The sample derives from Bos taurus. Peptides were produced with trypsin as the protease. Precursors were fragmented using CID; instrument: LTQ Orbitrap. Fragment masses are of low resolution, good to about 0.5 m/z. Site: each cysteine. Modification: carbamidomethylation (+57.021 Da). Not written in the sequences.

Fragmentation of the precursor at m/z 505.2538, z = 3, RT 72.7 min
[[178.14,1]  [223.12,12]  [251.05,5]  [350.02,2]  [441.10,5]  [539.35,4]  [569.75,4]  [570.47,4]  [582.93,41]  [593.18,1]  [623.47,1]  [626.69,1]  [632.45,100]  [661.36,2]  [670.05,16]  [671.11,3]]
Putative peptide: SYVSSSEMVVGGRR [90%]
Mods: none
Intensity explained: 89%
Cleavages seen: 4 of 13
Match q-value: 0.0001
Order not fixed by the main ion series: S1-Y2, S5-R13
Peak annotations: 223.12 a2 or y4(2+); 251.05 b2; 539.35 y10(2+); 582.93 y11(2+); 632.45 y12(2+); 661.36 b13-18(2+); 670.05 b13(2+)